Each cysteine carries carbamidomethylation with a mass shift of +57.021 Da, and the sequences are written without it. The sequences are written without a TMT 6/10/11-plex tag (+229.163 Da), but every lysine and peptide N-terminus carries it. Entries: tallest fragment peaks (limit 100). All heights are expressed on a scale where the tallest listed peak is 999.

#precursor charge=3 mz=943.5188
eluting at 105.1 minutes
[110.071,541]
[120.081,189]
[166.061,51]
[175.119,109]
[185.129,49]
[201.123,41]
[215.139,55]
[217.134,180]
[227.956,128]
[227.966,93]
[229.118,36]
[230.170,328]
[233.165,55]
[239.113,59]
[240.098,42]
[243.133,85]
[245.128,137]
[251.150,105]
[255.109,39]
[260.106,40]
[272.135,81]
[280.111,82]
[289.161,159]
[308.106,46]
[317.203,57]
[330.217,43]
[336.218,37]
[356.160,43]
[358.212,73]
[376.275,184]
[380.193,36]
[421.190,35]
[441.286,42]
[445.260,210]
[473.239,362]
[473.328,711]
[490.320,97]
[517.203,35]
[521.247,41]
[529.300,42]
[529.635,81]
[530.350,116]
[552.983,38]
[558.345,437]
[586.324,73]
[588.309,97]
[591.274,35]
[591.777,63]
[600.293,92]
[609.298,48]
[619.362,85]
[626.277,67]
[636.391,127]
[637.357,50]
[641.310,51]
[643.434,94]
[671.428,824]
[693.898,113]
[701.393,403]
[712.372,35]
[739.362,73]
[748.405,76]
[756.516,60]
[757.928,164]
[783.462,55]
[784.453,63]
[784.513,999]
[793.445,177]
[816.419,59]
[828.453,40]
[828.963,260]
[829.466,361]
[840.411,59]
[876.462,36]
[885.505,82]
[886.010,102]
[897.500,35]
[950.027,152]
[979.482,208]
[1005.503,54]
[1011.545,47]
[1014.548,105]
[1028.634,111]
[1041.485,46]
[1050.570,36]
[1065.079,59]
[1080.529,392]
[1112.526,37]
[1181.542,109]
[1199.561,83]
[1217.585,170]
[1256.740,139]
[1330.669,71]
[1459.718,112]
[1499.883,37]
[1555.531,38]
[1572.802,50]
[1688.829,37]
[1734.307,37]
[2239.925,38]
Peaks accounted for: 175.119: y1 | 289.161: y2 | 588.309: y5 | 701.393: y6 | 816.419: y7 | 979.482: y8 | 1080.529: y9 | 1217.585: y10 | 609.298: y10^2+ | 1330.669: y11 | 1459.718: y12 | 1572.802: y13 | 317.203: b1 | 445.260: b2 | 558.345: b3 | 671.428: b4 | 784.513: b5 | 1028.634: b7 | 1256.740: b9 | 272.135: y2-NH3 | 600.293: y10-H2O^2+ | 530.350: a3 | 643.434: a4 | 756.516: a5 | 201.123: int. LD-CO | 215.139: int. IE-CO | 217.134: int. PF-CO | 229.118: int. LD | 239.113: int. HT | 243.133: int. IE | 245.128: int. PF | 251.150: int. LH | 358.212: int. LPF | 380.193: int. ELH | 473.239: int. PFLD | 517.203: int. HTYD | 586.324: int. PFLDI | 110.071: H immonium | 120.081: F immonium | 230.170: tag ion
Peptide: SQLILPFLDIELHTYDLGIENR 99%
PTMs: only the fixed ones
Molecular formula: C127[13C]4H207N30[15N]O38
Monoisotopic mass: 2827.5323 Da
Precursor error: +0.8 ppm
Explained intensity: 59%
Cleavages seen: 17 of 21
Measured neutral mass: 2827.535 Da
Order not fixed by the main ion series: P6-F7, L8-D9, G18-E20

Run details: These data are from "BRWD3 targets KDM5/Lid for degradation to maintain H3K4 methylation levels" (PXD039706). Source organism: Drosophila melanogaster. Recorded for this sample: material: embryos; time: 18-24 h after egg laying; extract: anti-HA immunoprecipitation; mixed conditions: BRWD3-HA IP and Oregon-R control IP, 3 replicates each. Proteins were proteolysed with trypsin. Instrument = Orbitrap Fusion; fragmentation = HCD.